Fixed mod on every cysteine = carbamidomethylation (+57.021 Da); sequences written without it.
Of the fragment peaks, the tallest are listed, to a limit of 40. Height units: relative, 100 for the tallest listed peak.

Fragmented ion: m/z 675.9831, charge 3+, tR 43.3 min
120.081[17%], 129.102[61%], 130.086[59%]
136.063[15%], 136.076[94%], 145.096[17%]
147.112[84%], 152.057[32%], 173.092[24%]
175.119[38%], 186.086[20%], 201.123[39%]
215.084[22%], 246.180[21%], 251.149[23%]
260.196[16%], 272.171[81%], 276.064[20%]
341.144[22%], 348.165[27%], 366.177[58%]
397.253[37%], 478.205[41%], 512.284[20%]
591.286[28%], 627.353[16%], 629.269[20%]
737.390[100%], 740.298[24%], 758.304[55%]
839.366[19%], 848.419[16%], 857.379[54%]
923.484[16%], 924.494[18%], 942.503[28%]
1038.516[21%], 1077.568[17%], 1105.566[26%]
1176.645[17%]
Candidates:
#1 EVHYDNVMTAEPQDHIK (prob. 99%)
Formula: C87H132N24O30S; Theoretical neutral mass: 2024.9262 Da; Mass error: +0.6 ppm; Matched intensity: 69%; Bonds covered: 9 of 16; Organism: Proteus mirabilis; Precursor neutral mass: 2024.927 Da; Order taken from the database: E1-H3, Y4-N6, T9-E11, P12-Q13
Fragment assignments: 129.102 [y1-H2O+]; 130.086 [y1-NH3+]; 136.076 [Imm-Y]; 145.096 [internal-TA-CO]; 147.112 [y1+]; 173.092 [internal-TA]; 201.123 [a2+]; 251.149 [internal-HI]; 260.196 [y2+]; 341.144 [internal-PQD]; 348.165 [b3-H2O+]; 366.177 [b3+]; 397.253 [y3+]; 478.205 [internal-PQDH]; 512.284 [y4+]; 591.286 [internal-PQDHI]; 737.390 [y6+]; 740.298 [b6-H2O+]; 758.304 [b6+]; 839.366 [b7-H2O+]; 848.419 [y7-H2O+]; 857.379 [b7+]; 1038.516 [y9+]

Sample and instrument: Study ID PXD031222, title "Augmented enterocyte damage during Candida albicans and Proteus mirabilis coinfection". Species listed for the study: Candida albicans and Proteus mirabilis HI4320. Sample conditions: strain: HI4320; medium: KBM cell culture medium; treatment: none (unconditioned medium); time: 5 h. The peptides result from digestion with trypsin. Analysis was carried out on Q Exactive HF.